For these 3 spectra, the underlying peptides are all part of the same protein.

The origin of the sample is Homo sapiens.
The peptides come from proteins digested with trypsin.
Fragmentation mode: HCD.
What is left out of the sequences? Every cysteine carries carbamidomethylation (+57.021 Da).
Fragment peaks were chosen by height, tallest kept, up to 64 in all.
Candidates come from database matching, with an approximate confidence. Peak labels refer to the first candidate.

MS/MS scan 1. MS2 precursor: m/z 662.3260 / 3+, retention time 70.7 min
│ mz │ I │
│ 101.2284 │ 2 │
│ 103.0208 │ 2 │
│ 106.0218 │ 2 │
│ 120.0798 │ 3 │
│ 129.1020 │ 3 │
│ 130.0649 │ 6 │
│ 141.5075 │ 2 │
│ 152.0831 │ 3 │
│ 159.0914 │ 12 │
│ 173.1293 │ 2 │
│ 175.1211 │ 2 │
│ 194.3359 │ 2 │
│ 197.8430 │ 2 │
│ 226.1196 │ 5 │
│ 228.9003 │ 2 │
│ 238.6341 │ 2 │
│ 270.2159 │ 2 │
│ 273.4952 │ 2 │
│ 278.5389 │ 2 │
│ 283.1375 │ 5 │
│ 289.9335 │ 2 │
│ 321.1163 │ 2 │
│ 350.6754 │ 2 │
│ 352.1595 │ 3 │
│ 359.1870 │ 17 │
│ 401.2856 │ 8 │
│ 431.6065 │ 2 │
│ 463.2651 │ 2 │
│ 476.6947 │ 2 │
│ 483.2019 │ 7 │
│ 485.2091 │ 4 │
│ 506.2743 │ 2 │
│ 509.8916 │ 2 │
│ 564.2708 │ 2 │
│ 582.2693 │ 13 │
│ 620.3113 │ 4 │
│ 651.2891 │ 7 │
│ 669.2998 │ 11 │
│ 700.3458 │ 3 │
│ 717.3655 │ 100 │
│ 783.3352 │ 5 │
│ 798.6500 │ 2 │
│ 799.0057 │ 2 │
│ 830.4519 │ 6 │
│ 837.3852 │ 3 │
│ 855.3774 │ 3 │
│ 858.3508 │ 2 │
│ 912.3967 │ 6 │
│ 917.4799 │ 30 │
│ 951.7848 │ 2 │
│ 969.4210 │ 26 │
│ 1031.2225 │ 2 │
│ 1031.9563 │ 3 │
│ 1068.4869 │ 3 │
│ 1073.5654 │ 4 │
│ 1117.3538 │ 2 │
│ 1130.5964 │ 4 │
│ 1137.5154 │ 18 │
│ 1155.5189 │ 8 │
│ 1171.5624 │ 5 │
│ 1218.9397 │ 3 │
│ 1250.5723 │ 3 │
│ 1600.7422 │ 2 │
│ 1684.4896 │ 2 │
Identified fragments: y1 175.1211, y4 506.2743, y5 620.3113, y6 717.3655, y6^2+ 359.1870, y7 830.4519, y8 917.4799, y10 1073.5654, y11 1130.5964, b3 352.1595, b4 483.2019, b5 582.2693, b6 669.2998, b7 855.3774, b8 912.3967, b9 969.4210, b9^2+ 485.2091, b10 1068.4869, b11 1155.5189, y6-17 700.3458, y6-17^2+ 350.6754, b6-18 651.2891, b11-18 1137.5154, a1 152.0831, Imm-F 120.0798, Imm-W 159.0914
Ranking:
1. [+42.0106]-HTAMVSWGGVSIPNSPFR, 0.99

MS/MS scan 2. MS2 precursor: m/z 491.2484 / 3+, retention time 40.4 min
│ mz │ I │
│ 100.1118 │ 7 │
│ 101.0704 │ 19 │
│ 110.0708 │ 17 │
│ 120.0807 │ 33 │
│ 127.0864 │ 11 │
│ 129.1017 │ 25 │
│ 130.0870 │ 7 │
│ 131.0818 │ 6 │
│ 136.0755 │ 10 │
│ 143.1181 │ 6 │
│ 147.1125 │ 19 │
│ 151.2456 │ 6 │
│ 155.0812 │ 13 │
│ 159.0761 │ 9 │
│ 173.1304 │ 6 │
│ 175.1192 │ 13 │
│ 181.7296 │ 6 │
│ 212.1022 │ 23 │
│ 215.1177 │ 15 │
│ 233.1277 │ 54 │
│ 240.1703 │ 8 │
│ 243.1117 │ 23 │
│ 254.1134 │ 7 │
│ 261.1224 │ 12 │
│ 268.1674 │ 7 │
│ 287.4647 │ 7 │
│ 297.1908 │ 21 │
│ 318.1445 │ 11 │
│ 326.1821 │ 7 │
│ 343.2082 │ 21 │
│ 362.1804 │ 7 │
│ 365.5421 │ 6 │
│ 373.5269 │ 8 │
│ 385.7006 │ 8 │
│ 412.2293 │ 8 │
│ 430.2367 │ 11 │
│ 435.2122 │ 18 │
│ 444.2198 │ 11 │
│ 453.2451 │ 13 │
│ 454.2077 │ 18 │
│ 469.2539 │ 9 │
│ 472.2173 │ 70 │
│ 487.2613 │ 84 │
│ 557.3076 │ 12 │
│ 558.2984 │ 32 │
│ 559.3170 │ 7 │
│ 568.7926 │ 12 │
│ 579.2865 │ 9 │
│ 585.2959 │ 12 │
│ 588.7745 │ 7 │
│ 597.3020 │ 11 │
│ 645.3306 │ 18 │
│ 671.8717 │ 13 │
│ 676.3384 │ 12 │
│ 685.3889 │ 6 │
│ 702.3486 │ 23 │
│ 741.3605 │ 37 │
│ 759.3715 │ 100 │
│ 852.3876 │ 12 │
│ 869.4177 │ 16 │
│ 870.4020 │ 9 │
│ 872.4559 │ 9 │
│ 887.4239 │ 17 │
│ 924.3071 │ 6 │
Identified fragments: y1 175.1192, y3 343.2082, y4 430.2367, y5 487.2613, y6 558.2984, y7 645.3306, y8 702.3486, y9 759.3715, y10 887.4239, y10^2+ 444.2198, b2 261.1224, b3 318.1445, b5 472.2173, b6 585.2959, y3-17 326.1821, y4-18 412.2293, y5-18 469.2539, y9-18 741.3605, y10-18 869.4177, y10-17 870.4020, y10-18^2+ 435.2122, y13-18^2+ 568.7926, y14-18^2+ 597.3020, b2-18 243.1117, b5-18 454.2077, a2 233.1277, a6 557.3076, internal GP-28 127.0864, internal SA-28 131.0818, internal GP 155.0812, internal SA 159.0761, internal GPG 212.1022, internal PGLQG 453.2451, Imm-Q 101.0704, Imm-F 120.0807
Ranking:
1. [+42.0106]-AFGPGLQGGSAGSPAR, 0.99

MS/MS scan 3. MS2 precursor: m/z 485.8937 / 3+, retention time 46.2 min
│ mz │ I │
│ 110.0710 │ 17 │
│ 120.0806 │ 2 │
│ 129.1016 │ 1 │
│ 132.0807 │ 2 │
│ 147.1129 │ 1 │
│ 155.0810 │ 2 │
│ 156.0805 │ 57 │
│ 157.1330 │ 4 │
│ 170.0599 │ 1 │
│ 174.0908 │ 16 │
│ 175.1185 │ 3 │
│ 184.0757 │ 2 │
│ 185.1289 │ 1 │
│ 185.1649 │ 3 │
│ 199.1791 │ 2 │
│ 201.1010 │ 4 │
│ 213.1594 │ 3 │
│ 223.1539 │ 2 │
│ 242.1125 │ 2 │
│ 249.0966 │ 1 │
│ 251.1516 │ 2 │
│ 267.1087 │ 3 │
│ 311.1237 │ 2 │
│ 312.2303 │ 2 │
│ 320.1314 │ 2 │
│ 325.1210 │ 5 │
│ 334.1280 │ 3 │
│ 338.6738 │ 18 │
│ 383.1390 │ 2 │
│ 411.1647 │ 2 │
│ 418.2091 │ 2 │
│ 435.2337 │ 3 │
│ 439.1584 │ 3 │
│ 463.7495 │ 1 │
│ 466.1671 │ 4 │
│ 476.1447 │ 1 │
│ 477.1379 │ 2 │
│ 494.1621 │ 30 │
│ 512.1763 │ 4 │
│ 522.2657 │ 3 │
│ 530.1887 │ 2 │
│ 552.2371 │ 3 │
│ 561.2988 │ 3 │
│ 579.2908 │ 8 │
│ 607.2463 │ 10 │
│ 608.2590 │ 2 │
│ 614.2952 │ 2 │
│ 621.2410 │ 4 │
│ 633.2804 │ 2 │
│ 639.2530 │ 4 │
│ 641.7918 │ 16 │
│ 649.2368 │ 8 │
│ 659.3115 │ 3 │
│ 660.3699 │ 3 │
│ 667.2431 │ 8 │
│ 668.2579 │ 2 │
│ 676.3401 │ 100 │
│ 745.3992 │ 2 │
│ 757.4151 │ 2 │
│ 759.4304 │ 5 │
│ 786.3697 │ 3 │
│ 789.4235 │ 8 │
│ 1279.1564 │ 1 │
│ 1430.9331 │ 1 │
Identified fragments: y1 175.1185, y3 435.2337, y4 522.2657, y5 579.2908, y6 676.3401, y6^2+ 338.6738, y7 789.4235, y8^2+ 463.7495, y11^2+ 614.2952, b4 530.1887, b5 667.2431, b5^2+ 334.1280, y3-17 418.2091, y6-17 659.3115, b3-18 383.1390, b4-18 512.1763, b5-18 649.2368, b5-18^2+ 325.1210, a1 201.1010, a5 639.2530, internal PG 155.0810, internal HI-28 223.1539, internal PGS 242.1125, internal EH-18 249.0966, internal HI 251.1516, internal EH 267.1087, internal GDEH 439.1584, Imm-H 110.0710
Ranking:
1. [+42.0106]-WGDEHIPGSPYR, 0.99

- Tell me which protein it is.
  Filamin-A (FLNA, P21333).